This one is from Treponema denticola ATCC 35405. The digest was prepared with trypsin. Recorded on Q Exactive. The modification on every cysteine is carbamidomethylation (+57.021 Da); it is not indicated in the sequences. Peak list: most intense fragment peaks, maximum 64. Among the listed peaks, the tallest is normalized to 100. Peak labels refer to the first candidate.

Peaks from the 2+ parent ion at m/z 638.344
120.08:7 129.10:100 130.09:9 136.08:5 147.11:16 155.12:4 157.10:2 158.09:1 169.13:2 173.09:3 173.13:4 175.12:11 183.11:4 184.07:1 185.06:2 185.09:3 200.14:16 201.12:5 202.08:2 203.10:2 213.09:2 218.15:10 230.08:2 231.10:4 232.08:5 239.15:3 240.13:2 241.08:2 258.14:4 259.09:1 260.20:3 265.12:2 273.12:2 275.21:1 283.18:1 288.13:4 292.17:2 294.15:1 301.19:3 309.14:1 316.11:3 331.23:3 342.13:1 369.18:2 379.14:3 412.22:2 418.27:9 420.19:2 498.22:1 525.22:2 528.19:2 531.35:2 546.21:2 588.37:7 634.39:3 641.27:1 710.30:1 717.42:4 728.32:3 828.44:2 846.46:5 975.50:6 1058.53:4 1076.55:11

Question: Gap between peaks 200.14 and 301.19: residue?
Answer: With a residue mass of 101.05, threonine (T) matches the gap of 101.05.

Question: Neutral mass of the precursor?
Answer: Neutral mass = 2 × (m/z − 1.00728) = 1274.673 Da.

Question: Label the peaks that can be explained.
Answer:
147.11 → y1
218.15 → y2
331.23 → y3
418.27 → y4
531.35 → y5
588.37 → y6
717.42 → y7
846.46 → y8
975.50 → y9
1076.55 → y10
200.14 → b2
301.19 → b3
1058.53 → b10
129.10 → y1-H2O
130.09 → y1-NH3
201.12 → y2-NH3
828.44 → y8-H2O
183.11 → b2-NH3
283.18 → b3-H2O
412.22 → b4-H2O
728.32 → b7-NH3
240.13 → internal-GLS-H2O
258.14 → internal-GLS
316.11 → internal-EEG

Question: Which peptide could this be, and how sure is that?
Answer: AKTEEEGLSLAK (near certain)